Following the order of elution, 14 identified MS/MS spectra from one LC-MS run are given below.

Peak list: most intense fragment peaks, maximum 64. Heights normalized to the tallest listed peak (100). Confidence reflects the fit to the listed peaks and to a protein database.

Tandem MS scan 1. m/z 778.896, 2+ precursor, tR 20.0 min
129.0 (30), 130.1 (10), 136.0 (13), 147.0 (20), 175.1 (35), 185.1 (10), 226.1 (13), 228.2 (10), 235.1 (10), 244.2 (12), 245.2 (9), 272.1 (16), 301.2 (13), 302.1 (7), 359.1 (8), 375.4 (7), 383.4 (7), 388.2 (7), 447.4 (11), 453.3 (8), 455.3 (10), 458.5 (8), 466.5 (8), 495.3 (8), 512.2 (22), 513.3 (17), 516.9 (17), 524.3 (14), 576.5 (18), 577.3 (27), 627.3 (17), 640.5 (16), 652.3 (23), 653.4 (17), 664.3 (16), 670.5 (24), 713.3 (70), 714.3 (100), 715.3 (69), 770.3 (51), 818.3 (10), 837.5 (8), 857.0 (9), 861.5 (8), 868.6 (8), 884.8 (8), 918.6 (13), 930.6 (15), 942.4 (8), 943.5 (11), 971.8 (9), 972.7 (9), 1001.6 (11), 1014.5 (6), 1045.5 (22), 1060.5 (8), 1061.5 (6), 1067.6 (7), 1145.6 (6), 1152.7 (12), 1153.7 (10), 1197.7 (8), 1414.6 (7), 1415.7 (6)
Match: MLTIRVTDDEHAR (99%)
Chemical formula: C64H109N21O22S
Explained intensity: 31%
Peaks accounted for:
714.3: b6
713.3: y12^2
175.1: y1
1045.5: b9
512.2: y4
627.3: y5
930.6: b8
228.2: y2-H2O
495.3: y4-NH3
942.4: y8
383.4: y3

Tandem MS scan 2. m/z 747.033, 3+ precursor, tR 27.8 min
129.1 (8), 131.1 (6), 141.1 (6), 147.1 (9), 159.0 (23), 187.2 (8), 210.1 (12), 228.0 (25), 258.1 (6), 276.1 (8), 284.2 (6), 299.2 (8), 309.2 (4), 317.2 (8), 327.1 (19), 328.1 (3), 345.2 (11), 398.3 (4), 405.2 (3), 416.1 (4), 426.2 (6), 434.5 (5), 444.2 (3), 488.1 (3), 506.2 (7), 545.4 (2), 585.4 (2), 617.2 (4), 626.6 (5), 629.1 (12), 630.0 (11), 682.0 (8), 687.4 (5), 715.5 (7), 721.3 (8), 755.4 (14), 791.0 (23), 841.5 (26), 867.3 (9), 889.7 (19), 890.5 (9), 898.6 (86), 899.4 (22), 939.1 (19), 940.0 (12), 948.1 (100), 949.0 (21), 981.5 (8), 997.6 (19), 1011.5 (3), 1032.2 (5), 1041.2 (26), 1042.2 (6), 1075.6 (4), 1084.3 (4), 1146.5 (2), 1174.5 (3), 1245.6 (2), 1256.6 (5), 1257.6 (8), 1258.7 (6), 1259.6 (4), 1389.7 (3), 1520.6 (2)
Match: ASSVVNTAFEQREVSQTEEK (99%)
Chemical formula: C93H151N27O37
Explained intensity: 67%
Peaks accounted for:
948.1: y16^2
898.6: y15^2
1041.2: y18^2
841.5: y14^2
228.0: b3-H2O
791.0: y13^2
159.0: b2
997.6: y17^2
327.1: b4-H2O
939.1: y16-H2O^2
755.4: y12^2
345.2: b4
867.3: b16^2
147.1: y1
682.0: y11^2
721.3: y6
276.1: y2
317.2: a4
129.1: y1-H2O
506.2: y4
258.1: y2-H2O
141.1: b2-H2O
131.1: a2
426.2: b5-H2O
1075.6: y19-H2O^2
405.2: y3
488.1: y4-H2O
444.2: b5

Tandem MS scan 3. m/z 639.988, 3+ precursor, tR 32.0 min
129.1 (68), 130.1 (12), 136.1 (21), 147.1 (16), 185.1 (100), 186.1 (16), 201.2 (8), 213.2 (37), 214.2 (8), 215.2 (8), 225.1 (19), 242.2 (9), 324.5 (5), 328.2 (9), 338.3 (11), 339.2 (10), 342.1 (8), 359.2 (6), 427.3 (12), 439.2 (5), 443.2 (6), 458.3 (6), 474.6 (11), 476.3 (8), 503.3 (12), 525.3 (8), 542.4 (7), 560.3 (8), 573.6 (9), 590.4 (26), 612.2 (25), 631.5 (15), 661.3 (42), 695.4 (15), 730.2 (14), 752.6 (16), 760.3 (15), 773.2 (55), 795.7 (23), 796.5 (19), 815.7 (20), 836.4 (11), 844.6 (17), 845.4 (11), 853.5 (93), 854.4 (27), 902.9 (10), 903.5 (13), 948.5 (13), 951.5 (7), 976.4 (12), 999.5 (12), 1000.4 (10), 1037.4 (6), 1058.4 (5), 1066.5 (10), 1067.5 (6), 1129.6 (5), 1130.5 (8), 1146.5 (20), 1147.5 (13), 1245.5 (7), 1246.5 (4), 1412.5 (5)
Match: LVDSNGSVFYSRNGQFK (99%)
Chemical formula: C85H128N24O27
Explained intensity: 47%
Peaks accounted for:
185.1: a2
853.5: y15^2
129.1: y1-H2O
213.2: b2
795.7: y14^2
136.1: immonium Y
1146.5: y9
844.6: y15-H2O^2
147.1: y1
752.6: y13^2
695.4: y12^2
1147.5: y9 13C
999.5: y8
836.4: y7
902.9: y16^2
573.6: y9^2
328.2: b3
1245.5: y10
1129.6: y9-NH3
1246.5: y10 13C

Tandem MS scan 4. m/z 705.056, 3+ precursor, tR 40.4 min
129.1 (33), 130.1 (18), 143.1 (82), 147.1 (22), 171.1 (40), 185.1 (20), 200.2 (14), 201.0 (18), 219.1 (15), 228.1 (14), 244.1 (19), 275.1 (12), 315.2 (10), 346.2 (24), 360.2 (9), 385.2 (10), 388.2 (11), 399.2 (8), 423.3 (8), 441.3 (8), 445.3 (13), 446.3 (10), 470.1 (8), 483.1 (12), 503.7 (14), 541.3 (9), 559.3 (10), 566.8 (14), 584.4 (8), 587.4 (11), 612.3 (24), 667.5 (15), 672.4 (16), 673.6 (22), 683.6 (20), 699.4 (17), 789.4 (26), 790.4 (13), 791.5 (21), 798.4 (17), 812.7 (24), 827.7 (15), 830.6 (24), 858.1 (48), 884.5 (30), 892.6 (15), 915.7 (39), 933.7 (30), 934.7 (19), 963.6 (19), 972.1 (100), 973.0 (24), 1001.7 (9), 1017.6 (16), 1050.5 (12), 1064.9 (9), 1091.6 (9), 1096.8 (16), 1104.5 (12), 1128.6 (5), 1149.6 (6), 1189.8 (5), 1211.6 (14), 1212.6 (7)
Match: AVLDLRVNQSDISDAQIKK (99%)
Chemical formula: C90H157N27O31
Explained intensity: 46%
Peaks accounted for:
972.1: y17^2
143.1: a2
858.1: y15^2
171.1: b2
915.7: y16^2
129.1: y1-H2O
884.5: y8-H2O
789.4: y7
147.1: y1
699.4: precursor-H2O^3
1017.6: y9
1211.6: b11
790.4: y7 13C
275.1: y2
1104.5: y10
587.4: y5
388.2: y3
399.2: b4
441.3: b8^2
1212.6: b11 13C

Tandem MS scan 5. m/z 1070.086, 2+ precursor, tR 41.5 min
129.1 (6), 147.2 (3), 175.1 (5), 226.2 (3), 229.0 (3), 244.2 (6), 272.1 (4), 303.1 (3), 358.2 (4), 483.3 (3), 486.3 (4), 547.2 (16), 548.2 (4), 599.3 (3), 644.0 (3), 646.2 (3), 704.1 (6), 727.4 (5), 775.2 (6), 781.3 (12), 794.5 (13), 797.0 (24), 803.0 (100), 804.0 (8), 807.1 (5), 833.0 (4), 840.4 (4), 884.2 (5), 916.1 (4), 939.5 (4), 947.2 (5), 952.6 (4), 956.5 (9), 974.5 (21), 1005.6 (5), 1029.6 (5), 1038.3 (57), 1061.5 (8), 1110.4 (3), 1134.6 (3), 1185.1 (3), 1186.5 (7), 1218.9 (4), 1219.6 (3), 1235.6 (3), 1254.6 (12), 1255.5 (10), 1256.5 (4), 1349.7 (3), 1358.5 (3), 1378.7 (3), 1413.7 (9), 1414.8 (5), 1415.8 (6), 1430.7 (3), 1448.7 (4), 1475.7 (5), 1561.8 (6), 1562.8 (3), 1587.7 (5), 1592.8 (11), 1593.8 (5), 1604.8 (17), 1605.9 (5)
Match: M[+15.9949]VGKDPRSDIALIQIQNPK (99%)
Chemical formula: C92H159N27O29S
Explained intensity: 25%
Peaks accounted for:
797.0: y14^2
974.5: a9
547.2: b5
1592.8: y14
1186.5: b11
244.2: y2
129.1: y1-H2O
1593.8: y14 13C
727.4: y6
548.2: b5 13C
840.4: y7
486.3: y4
358.2: y3
1235.6: y11-NH3
226.2: y2-H2O
147.2: y1
599.3: y5
229.0: b2-H2O

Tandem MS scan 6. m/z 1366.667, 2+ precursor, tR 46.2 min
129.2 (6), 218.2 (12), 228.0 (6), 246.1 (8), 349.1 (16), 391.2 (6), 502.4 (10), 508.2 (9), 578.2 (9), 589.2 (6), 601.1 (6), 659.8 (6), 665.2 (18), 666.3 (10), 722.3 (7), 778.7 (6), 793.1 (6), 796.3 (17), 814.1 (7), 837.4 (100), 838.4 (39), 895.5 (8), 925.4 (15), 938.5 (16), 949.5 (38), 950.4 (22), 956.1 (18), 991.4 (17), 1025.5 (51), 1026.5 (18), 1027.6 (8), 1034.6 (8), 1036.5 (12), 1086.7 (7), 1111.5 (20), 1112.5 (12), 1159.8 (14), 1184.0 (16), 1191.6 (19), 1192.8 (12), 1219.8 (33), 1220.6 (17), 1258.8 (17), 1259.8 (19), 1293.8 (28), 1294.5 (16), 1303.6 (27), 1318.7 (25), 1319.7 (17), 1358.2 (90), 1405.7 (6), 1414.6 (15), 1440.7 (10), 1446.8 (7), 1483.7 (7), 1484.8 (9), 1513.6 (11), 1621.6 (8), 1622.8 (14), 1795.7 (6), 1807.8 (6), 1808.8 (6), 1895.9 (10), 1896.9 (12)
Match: LTHRLTDTPAIVSTDADEMSTQMAK (99%)
Chemical formula: C113H190N32O42S2
Explained intensity: 55%
Peaks accounted for:
837.4: b7
1025.5: b19-H2O^2
838.4: b7 13C
1219.8: b11
1293.8: b24^2
1318.7: b12
1111.5: y10
1191.6: a11
1259.8: y23^2
665.2: y6
1319.7: b12 13C
796.3: y7
938.5: b8
349.1: y3
1414.6: y13
925.4: y8
218.2: y2
1896.9: y18 13C
1112.5: y10 13C
1513.6: y14
1895.9: y18
578.2: y5
508.2: b4
1621.6: b15
1034.6: b19^2
722.3: b6
814.1: y15^2
1807.8: b17
129.2: y1-H2O
1808.8: b17 13C
1405.7: b13
659.8: b12^2

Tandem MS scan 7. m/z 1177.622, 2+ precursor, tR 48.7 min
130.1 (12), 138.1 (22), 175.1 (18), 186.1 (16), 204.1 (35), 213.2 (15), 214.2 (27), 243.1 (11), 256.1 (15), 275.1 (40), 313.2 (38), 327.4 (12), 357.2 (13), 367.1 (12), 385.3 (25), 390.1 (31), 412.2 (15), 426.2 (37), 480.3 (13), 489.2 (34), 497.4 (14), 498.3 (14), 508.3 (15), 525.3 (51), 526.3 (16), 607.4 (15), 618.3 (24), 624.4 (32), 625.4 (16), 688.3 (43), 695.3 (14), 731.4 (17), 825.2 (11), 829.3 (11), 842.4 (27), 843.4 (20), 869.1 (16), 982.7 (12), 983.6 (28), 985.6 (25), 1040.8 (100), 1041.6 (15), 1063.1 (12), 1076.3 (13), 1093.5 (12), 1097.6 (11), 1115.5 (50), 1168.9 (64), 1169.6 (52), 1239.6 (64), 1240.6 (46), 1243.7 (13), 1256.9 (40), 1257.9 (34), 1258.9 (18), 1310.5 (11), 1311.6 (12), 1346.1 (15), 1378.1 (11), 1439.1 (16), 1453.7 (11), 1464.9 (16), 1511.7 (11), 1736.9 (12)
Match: AALELAEQREKPTWLEVDAGK (99%)
Chemical formula: C104H168N28O34
Explained intensity: 49%
Peaks accounted for:
1040.8: b18^2
1168.9: precursor-H2O^2
1239.6: b11
1169.6: precursor-NH3^2
1115.5: y10
1240.6: b11 13C
275.1: y3
204.1: y2
489.2: y5
390.1: y4
985.6: y17^2
385.3: b4
618.3: y6
731.4: y7
869.1: b15^2
186.1: y2-H2O
256.1: b3
1243.7: y11
480.3: b5-H2O
357.2: a4
1736.9: b15
1093.5: b10-H2O
367.1: b4-H2O
1097.6: y19-H2O^2 or y10-H2O
1511.7: y13-NH3

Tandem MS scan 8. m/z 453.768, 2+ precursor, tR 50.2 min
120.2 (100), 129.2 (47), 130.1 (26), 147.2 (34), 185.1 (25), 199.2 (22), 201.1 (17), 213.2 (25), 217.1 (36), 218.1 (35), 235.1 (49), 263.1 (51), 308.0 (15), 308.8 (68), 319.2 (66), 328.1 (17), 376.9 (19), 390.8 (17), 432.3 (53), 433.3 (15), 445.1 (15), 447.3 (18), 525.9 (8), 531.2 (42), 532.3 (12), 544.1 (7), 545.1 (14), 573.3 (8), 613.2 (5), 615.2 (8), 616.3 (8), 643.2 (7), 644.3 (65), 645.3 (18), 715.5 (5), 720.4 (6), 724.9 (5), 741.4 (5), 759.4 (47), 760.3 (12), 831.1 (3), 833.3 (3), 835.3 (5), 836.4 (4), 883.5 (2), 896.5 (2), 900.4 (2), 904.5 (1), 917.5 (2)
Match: FDLVITAK (99%)
Chemical formula: C43H71N9O12
Explained intensity: 58%
Peaks accounted for:
319.2: y3
644.3: y6
432.3: y4
263.1: b2
235.1: a2
129.2: y1-H2O
759.4: y7
531.2: y5
217.1: y4^2
218.1: y2
147.2: y1
645.3: y6 13C
447.3: a4
201.1: y2-NH3
445.1: precursor-H2O^2
433.3: y4 13C
532.3: y5 13C
741.4: y7-H2O

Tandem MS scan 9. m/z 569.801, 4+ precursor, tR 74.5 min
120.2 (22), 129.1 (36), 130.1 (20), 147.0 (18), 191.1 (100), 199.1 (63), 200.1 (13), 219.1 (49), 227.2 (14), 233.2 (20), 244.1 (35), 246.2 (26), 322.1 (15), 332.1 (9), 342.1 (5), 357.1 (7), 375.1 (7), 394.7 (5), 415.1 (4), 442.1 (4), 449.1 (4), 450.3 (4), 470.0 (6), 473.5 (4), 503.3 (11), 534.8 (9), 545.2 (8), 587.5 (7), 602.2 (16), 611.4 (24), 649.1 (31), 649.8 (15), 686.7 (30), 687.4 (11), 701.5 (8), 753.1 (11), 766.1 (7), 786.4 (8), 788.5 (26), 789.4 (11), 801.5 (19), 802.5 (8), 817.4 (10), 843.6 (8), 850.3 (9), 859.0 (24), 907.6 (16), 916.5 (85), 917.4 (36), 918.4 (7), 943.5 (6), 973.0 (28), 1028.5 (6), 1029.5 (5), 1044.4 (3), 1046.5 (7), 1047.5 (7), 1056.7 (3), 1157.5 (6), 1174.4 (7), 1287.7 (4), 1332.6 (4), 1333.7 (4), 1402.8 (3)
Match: AFLIDDAKDIQEEWVKEVK (99%)
Chemical formula: C104H162N24O33
Explained intensity: 61%
Peaks accounted for:
191.1: a2
916.5: y15^2
219.1: b2
129.1: y1-H2O
649.1: y16^3
686.7: y17^3
973.0: y16^2
788.5: y6
246.2: y2
611.4: y15^3
859.0: y14^2
120.2: immonium F
801.5: y13^2
147.0: y1
907.6: y15-H2O^2
503.3: y4
789.4: y6 13C
534.8: y13^3
332.1: b3
766.1: y12^2
375.1: y3
1174.4: y9
357.1: y3-H2O
1046.5: y8
1157.5: y9-NH3
1028.5: y8-H2O
394.7: y6^2
1287.7: y10
1056.7: b18-H2O^2
1402.8: y11

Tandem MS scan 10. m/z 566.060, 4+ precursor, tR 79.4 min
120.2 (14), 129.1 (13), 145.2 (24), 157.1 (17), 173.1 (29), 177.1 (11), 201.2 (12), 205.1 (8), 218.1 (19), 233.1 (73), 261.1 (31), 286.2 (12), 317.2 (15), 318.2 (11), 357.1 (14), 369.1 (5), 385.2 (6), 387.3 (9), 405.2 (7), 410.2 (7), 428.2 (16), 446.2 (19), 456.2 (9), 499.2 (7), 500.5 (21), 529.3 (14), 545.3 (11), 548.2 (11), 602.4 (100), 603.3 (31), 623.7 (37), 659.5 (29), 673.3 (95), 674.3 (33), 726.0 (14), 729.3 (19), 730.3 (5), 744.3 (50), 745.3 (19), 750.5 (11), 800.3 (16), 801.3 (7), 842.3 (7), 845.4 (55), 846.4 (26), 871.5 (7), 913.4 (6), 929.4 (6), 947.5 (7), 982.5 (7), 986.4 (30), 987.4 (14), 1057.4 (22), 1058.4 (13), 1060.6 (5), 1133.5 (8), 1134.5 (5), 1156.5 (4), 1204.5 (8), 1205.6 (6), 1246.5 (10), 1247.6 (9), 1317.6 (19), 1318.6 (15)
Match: LFGSIGTRDIADAVTAAGVEVAK (99%)
Chemical formula: C99H165N27O33
Explained intensity: 65%
Peaks accounted for:
602.4: y6
673.3: y7
233.1: a2
845.4: y9
744.3: y8
623.7: b12^2
674.3: y7 13C
603.3: y6 13C
261.1: b2
659.5: b13^2
846.4: y9 13C
745.3: y8 13C
446.2: y4
1317.6: b13
218.1: y2
428.2: y4-H2O
1318.6: b13 13C
317.2: y3
529.3: y16^3
129.1: y1-H2O
545.3: y5
750.5: b15-H2O^2
1246.5: b12
1247.6: b12 13C
499.2: y11-H2O^2
947.5: b9
405.2: b4
1060.6: b10

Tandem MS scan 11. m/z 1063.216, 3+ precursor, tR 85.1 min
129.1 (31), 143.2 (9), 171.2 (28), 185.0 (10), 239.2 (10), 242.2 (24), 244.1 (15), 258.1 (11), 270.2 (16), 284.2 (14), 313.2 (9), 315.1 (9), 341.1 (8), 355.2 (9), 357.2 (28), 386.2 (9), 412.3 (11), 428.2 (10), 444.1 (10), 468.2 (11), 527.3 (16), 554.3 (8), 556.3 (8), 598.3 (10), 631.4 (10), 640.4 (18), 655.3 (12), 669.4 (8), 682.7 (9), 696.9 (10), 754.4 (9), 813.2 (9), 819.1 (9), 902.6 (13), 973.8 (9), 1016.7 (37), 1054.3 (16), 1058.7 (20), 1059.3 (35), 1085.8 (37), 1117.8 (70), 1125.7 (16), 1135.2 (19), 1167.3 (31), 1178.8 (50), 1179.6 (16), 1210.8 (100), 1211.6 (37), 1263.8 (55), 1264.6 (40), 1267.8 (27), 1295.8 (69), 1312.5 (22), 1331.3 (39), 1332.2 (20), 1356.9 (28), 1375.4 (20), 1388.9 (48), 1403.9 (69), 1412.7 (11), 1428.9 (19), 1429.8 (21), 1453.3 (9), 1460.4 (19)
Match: VALQDAGLSVSDIDDVILVGGQTRM[+15.9949]PM[+15.9949]VQK (90%)
Chemical formula: C135H231N37O47S2
Explained intensity: 42%
Peaks accounted for:
1210.8: y22^2
1117.8: y20^2
1295.8: y24^2
1388.9: y26^2
1331.3: y25^2
1016.7: y18^2
1167.3: y21^2
129.1: y1-H2O
171.2: b2
357.2: y3-NH3
640.4: y17^3
527.3: b5
284.2: b3
902.6: y16^2
655.3: b7
258.1: y2-NH3
412.3: b4
598.3: b6
682.7: y12^2
143.2: a2

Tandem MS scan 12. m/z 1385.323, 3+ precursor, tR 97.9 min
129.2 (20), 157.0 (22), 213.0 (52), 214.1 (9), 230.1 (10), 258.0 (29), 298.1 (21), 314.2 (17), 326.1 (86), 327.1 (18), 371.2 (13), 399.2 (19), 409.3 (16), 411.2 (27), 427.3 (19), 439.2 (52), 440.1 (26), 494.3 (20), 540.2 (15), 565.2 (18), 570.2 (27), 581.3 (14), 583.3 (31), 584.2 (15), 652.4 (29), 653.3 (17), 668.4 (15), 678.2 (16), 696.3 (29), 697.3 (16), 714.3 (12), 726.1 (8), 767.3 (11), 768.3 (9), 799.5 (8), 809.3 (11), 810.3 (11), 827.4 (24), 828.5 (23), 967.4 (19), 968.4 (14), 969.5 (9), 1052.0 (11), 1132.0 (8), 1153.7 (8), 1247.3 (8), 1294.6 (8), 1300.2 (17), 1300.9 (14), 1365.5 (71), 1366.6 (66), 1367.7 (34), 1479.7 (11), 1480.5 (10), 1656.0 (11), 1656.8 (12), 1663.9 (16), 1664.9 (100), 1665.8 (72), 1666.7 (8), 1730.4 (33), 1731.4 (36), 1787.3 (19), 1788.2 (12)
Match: GVTPDIIMPTGNEETETGEKFEDNALPWDSIDAATYVK (90%)
Chemical formula: C182H277N43O66S
Explained intensity: 38%
Peaks accounted for:
1365.5: y12
1366.6: y12 13C
583.3: b6
696.3: b7
652.4: y6
258.0: b3
827.4: b8
157.0: b2
967.4: y9
1787.3: b33^2
565.2: b6-H2O
1300.2: y23^2
653.3: y6 13C
1663.9: y15
697.3: b7 13C
409.3: y3
678.2: b7-H2O
584.2: b6 13C
968.4: y9 13C
581.3: y5
809.3: b8-H2O
767.3: y7
1479.7: y26^2
230.1: a3
1153.7: y31^3
799.5: a8

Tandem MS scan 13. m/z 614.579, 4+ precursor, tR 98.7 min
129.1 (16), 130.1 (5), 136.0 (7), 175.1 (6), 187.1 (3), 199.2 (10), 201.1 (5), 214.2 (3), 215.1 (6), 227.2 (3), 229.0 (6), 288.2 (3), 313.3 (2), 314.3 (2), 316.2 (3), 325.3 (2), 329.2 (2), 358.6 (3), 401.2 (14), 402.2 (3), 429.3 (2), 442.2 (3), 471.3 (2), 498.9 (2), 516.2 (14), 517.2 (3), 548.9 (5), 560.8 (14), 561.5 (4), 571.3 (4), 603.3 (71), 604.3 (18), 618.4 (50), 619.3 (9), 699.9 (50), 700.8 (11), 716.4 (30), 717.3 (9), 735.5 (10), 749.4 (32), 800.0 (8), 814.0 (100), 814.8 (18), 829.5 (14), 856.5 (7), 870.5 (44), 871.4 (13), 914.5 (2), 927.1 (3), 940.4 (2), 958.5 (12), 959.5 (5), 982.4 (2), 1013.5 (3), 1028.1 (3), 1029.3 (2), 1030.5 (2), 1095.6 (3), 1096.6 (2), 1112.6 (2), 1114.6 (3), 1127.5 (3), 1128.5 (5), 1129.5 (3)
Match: EAHRRELIDDYVELISDLIR (99%)
Chemical formula: C107H175N31O35
Explained intensity: 73%
Peaks accounted for:
814.0: b13^2
603.3: y5
618.4: b10^2
699.9: b11^2
870.5: b14^2
749.4: b12^2
716.4: y6
604.3: y5 13C
560.8: b9^2
401.2: y3
516.2: y4
829.5: y7
958.5: y8
717.3: y6 13C
136.0: immonium Y
175.1: y1
1128.5: y18^2
959.5: y8 13C
288.2: y2
517.2: y4 13C
1028.1: b17^2
927.1: b15^2
402.2: y3 13C
940.4: y8-H2O

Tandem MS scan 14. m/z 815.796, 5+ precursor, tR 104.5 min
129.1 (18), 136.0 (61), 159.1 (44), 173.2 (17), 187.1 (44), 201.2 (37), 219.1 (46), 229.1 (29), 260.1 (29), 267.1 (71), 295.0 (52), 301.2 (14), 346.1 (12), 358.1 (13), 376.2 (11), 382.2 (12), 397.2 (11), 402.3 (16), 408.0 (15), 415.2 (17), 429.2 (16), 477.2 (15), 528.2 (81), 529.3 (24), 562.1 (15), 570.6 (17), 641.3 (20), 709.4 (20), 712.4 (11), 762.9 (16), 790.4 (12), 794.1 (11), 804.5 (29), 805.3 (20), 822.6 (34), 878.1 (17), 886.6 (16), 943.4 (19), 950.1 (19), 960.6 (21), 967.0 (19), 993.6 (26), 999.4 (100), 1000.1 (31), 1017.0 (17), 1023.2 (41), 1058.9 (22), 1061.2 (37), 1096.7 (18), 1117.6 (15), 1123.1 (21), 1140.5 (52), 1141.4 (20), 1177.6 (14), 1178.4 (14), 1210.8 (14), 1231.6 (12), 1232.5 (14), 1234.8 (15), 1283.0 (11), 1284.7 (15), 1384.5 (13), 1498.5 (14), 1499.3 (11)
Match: YMLSLTWNAPMEAFTEKDQFFHGVGVDGVYLPFHK (90%)
Chemical formula: C192H272N44O51S2
Explained intensity: 48%
Peaks accounted for:
999.4: y26^3
528.2: y4
267.1: a2
136.0: immonium Y
295.0: b2
159.1: immonium W
1061.2: y28^3
804.5: y6
529.3: y4 13C
960.6: y8
1123.1: y29^3
641.3: y5
709.4: b6
805.3: y6 13C
967.0: y25^3
129.1: y1-H2O
762.9: y14^2
408.0: b3
477.2: b4-H2O
1177.6: b10
1498.5: y26^2
1210.8: y21^2
1384.5: y24^2
1231.6: y11

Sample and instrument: Proteolysis was carried out with trypsin. The peptide ions were fragmented by HCD; the mass spectrometer was Orbitrap Fusion. Fragments were measured at unit resolution, so match them within 0.5 m/z.